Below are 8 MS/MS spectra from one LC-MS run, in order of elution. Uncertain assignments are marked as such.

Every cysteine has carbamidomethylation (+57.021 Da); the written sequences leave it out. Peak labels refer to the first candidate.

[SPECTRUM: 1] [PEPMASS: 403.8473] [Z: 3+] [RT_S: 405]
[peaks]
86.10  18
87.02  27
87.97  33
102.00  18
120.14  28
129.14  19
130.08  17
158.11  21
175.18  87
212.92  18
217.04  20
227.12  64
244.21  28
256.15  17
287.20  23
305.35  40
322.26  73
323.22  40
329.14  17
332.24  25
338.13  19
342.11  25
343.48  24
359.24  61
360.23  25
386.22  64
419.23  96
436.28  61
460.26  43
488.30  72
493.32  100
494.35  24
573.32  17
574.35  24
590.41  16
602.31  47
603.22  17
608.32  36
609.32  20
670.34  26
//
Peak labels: 175.18 -> y(1) +R, 322.26 -> y(2) +F, 436.28 -> y(3) +N, 493.32 -> y(4) +G, 608.32 -> y(5) +D, 244.21 -> b(2) +SR, 488.30 -> b(4) +DE, 602.31 -> b(5) +N, 158.11 -> y(1)-NH3, 359.24 -> b(3) or b(6)^2, 120.14 -> immonium F, 494.35 -> y(4) 13C, 603.22 -> b(5) 13C
First choice: SRDENDGNFR
Posterior probability: 99%
Chemical formula: C47H72N18O20; Intensity explained: 45%; Protein match: Alpha-carbonic anhydrase domain-containing protein (TGME49_297070, S8FBC4)

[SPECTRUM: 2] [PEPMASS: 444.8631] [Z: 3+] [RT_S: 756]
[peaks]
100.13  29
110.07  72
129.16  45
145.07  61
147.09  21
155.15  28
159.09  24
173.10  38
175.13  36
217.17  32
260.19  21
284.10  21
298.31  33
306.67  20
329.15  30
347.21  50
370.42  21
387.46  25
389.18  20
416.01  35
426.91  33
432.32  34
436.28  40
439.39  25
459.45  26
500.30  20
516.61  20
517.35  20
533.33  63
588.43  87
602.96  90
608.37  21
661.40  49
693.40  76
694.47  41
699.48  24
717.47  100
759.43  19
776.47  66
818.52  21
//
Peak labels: 175.13 -> y(1) +R, 347.21 -> y(3) +AT, 533.33 -> y(4) +W, 693.40 -> y(5) +C, 416.01 -> y(6)^2 +H, 459.45 -> y(7)^2 +S, 306.67 -> y(7)^3, 516.61 -> y(8)^2 +D, 602.96 -> y(10)^2 +GD, 284.10 -> b(3)-NH3, 110.07 -> immonium H, 159.09 -> immonium W, 694.47 -> y(5) 13C
First choice: KGDDSHCWATR
Posterior probability: 99%
Chemical formula: C54H81N19O19S; Intensity explained: 37%; Protein match: Rhoptry neck protein RON5 (RON5, S8ERS3)

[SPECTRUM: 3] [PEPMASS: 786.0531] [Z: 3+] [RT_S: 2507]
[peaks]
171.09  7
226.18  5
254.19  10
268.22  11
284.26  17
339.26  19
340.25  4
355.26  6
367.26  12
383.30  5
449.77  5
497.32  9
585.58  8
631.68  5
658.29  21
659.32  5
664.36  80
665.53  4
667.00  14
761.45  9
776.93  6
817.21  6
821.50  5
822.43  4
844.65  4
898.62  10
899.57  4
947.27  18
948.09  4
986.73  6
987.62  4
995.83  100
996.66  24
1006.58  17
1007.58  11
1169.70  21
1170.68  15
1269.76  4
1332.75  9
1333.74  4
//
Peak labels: 761.45 -> y(7), 449.77 -> y(8)^2 +H, 1332.75 -> y(12), 667.00 -> y(12)^2, 817.21 -> y(15)^2 +AND, 947.27 -> y(17)^2 +PY, 631.68 -> y(17)^3, 995.83 -> y(18)^2 +P, 664.36 -> y(18)^3, 268.22 -> b(3) +LPG, 367.26 -> b(4) +V, 986.73 -> y(18)-H2O^2, 1006.58 -> b(10)-H2O, 339.26 -> a(4), 898.62 -> y(16)^2 or y(8), 1333.74 -> y(12) 13C
First choice: LPGVPPYANDPISHHGGSQEQR
Posterior probability: 90%
Chemical formula: C102H154N32O33; Intensity explained: 61%; Protein match: Uncharacterized protein (TGME49_201760, A0A125YUC9)

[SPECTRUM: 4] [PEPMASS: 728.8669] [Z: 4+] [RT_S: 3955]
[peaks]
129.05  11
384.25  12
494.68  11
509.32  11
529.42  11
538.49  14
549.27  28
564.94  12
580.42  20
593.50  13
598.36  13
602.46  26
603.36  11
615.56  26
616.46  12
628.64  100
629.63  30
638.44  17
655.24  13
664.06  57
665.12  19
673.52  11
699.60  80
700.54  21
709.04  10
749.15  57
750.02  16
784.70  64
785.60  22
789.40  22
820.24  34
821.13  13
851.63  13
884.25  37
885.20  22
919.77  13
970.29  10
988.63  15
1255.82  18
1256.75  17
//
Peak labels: 851.63 -> y(8), 988.63 -> y(9) +H, 1255.82 -> y(12) +PGL, 628.64 -> y(12)^2, 664.06 -> y(13)^2 +A, 699.60 -> y(14)^2 +A, 749.15 -> y(15)^2 +V, 784.70 -> y(16)^2 +A, 820.24 -> y(17)^2 +A, 884.25 -> y(19)^2 +GA, 919.77 -> y(20)^2 +A, 970.29 -> y(21)^2 +T, 549.27 -> b(5), 538.49 -> b(10)^2, 602.46 -> b(12)^2 +AG, 673.52 -> b(14)^2 +AA, 709.04 -> b(15)^2 +A, 384.25 -> b(4)-H2O, 1256.75 -> y(12) 13C
First choice: DASQM[+15.9949]PEAQTAGAAAVAAPGLHALQGVAHR
Posterior probability: 90%
Chemical formula: C122H198N40O41S; Intensity explained: 64%; Protein match: Oxidoreductase, 2OG-Fe(II) oxygenase family protein (TGME49_290920, S8G8I7)

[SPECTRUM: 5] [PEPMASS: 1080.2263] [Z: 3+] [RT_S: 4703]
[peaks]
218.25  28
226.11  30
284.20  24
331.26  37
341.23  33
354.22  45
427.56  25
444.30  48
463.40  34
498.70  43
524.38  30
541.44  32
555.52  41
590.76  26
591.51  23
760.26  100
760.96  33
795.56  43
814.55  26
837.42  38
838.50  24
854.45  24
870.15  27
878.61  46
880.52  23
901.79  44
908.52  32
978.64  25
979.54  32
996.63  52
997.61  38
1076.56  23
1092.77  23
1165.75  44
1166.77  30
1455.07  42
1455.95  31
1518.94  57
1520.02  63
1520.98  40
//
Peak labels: 218.25 -> y(2) +AK, 331.26 -> y(3) +L, 444.30 -> y(4) +L, 878.61 -> y(8), 1165.75 -> y(11) +STV, 1518.94 -> y(14) +PQQ, 760.26 -> y(14)^2, 795.56 -> y(15)^2 +A, 901.79 -> y(17)^2 +PD, 341.23 -> b(3) +QIV, 541.44 -> b(5) +AE, 854.45 -> b(8) +QNA, 996.63 -> b(10) +AA, 555.52 -> b(11)^2 +I, 1455.07 -> b(29)^2, 524.38 -> b(5)-NH3, 908.52 -> b(9)-NH3, 978.64 -> b(10)-H2O, 979.54 -> b(10)-NH3, 1092.77 -> b(11)-NH3, 997.61 -> b(10) 13C, 1166.77 -> y(11) 13C, 1520.02 -> y(14) 13C
First choice: QIVAEQNAAAIAAEGPDAPQQSTVTM[+15.9949]SVLLAK
Posterior probability: 90%
Chemical formula: C138H232N38O49S; Intensity explained: 65%; Protein match: Dihydrolipoamide acetyltransferase component of pyruvate dehydrogenase complex (PDHE2, S8GMY7)

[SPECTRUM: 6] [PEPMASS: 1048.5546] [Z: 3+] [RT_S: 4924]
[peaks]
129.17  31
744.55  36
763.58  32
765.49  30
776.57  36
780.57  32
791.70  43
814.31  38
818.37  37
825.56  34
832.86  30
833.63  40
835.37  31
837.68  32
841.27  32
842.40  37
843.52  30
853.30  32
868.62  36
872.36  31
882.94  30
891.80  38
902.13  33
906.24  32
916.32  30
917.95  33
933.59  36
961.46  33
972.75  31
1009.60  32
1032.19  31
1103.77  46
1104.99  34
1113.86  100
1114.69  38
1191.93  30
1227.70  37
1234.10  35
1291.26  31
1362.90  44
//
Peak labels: 833.63 -> y(8), 1103.77 -> y(11) +GNV, 1362.90 -> y(14) +ATS, 791.70 -> b(15)^2, 842.40 -> b(16)^2 +T, 891.80 -> b(17)^2 +V, 1191.93 -> b(24)^2, 129.17 -> y(1)-H2O, 744.55 -> y(7)-H2O
First choice: LAKPVDGM[+15.9949]NDLLNIATVATSGNVAM[+15.9949]GQVIAK
Posterior probability: 60%
Runners-up: other (prob. 40%)

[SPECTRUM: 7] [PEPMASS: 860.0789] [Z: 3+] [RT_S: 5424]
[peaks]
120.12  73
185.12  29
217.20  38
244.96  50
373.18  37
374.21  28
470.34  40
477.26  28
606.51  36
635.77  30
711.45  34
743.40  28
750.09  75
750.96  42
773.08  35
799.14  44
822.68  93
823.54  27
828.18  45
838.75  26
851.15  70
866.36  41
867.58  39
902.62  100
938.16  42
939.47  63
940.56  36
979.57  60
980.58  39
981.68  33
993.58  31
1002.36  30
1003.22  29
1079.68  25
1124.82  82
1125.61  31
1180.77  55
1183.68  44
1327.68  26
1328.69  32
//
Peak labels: 477.26 -> y(5), 606.51 -> y(6) +E, 743.40 -> y(7) +H, 939.47 -> y(9) +PV, 470.34 -> y(9)^2, 1183.68 -> y(11) +PF, 635.77 -> y(12)^2 +S, 902.62 -> y(16)^2, 938.16 -> y(17)^2 +A, 1002.36 -> y(18)^2 +Q, 750.09 -> y(20)^3 +PF, 799.14 -> y(21)^3 +F, 185.12 -> b(2) +LA, 822.68 -> y(15)^2 or y(22)^3, 120.12 -> immonium F, 940.56 -> y(9) 13C
First choice: LAFPFQACPFESPFPVHEGGSTR
Posterior probability: 99%
Chemical formula: C119H168N30O33S; Intensity explained: 45%; Protein match: DUF7164 domain-containing protein (TGME49_314020, S8GBY5)

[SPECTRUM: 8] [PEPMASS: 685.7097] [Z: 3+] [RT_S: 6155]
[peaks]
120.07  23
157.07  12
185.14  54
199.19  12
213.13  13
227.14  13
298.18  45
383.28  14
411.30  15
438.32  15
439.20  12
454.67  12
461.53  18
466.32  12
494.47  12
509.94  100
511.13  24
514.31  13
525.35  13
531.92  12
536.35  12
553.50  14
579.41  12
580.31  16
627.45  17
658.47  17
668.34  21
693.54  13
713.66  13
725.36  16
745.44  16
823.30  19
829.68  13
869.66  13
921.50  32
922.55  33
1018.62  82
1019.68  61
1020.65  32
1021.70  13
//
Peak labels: 525.35 -> y(4), 725.36 -> y(6) +SI, 921.50 -> y(8) +PV, 461.53 -> y(8)^2, 1018.62 -> y(9) +P, 509.94 -> y(9)^2, 823.30 -> y(15)^2, 185.14 -> b(2) +IA, 298.18 -> b(3) +L, 411.30 -> b(4) +L, 579.41 -> b(6) +PA, 536.35 -> y(10)-H2O^2, 157.07 -> a(2), 383.28 -> a(4), 120.07 -> immonium F, 1019.68 -> y(9) 13C
First choice: IALLPAINCAPPVSIFACK
Posterior probability: 90%
Chemical formula: C94H155N23O24S2; Intensity explained: 58%; Protein match: Pre-mRNA-processing factor 17 (TGME49_265410, A0A125YIT1)

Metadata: Origin (species): Toxoplasma gondii. Isolated conoid preparation run on 12% Bis-Tris SDS-PAGE, lanes cut into three sections and pooled, in-gel trypsin digestion; 2 h gradient on C18 CSH nanocolumn, Orbitrap Eclipse OT-IT-HCD. Digestion was done with trypsin. Measured on Orbitrap Eclipse. Fragment tolerance: 0.5 m/z.